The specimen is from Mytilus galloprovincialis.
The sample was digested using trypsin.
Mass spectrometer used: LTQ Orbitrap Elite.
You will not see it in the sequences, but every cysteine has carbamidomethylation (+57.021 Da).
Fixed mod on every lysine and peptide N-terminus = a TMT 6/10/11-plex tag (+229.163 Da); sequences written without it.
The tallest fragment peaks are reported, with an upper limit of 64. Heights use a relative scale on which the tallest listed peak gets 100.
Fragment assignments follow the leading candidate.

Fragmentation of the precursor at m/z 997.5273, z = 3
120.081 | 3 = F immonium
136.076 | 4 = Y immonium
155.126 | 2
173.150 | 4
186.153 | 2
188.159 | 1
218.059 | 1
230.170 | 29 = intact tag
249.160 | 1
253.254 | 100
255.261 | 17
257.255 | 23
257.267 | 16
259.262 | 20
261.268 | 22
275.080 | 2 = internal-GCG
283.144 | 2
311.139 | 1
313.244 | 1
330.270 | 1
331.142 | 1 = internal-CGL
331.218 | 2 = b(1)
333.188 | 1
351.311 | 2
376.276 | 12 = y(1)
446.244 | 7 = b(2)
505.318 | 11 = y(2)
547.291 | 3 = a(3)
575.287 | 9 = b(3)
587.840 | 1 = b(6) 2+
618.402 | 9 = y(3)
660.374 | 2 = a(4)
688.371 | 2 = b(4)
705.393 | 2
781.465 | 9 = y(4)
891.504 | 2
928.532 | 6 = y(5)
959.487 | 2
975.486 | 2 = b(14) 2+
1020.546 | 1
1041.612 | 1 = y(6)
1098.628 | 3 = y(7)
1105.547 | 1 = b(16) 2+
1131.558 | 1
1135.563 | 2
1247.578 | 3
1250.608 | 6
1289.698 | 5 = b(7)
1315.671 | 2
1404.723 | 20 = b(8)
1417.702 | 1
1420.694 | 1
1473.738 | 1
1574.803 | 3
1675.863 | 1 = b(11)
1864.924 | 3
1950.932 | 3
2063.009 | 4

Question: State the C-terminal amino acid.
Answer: K, that is, lysine.

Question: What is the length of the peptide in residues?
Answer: The peptide is 20 residues long.

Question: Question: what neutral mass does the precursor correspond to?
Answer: Computed: 2989.560 Da. Method: (m/z − 1.00728) × 3.

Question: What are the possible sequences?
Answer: TDEIKEDDLGTGCGLFYIEK (confidence 99%)